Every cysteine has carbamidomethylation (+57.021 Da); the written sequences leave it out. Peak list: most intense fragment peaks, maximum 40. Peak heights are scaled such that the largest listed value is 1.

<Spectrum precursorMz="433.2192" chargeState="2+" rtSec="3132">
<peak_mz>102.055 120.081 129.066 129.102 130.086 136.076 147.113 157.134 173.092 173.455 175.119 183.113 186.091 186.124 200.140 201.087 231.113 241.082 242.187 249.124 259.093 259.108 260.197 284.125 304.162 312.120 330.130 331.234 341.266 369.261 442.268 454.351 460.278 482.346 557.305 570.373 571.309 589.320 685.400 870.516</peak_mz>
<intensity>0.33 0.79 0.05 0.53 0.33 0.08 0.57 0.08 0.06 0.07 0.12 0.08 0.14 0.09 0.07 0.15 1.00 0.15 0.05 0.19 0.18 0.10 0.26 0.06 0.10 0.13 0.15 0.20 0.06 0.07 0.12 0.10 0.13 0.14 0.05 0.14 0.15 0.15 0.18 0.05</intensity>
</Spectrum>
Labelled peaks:
147.113	y1
260.197	y2
331.234	y3
460.278	y4
589.320	y5
129.102	y1-H2O
130.086	y1-NH3
242.187	y2-H2O
442.268	y4-H2O
571.309	y5-H2O
259.108	b2-H2O
102.055	a1
249.124	a2
173.092	internal EA-CO
201.087	internal EA
241.082	internal EE-H2O
259.093	internal EE
312.120	internal EEA-H2O
330.130	internal EEA
120.081	imm F
Assignment: EFEEALK, secure
PTMs: none
Formula: C39H60N8O14
Calculated monoisotopic mass: 864.4229 Da
Error: +1.1 ppm
Share of listed intensity explained: 63%
Bond coverage: 5 of 6
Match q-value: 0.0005
From protein: peptidylprolyl isomerase (HMPREF0397_0661, D5RBS6)
Measured neutral mass: 864.424 Da
Order not fixed by the main ion series: E1-F2

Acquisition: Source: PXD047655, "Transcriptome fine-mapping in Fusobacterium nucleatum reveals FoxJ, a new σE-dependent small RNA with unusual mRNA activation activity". Biological source: Fusobacterium nucleatum subsp. nucleatum ATCC 23726. Recorded for this sample: strain: ATCC 23726; material: cells; genome: NZ_CP028109.1. Protease: trypsin. The spectra come from Orbitrap Fusion, and fragmentation was by HCD.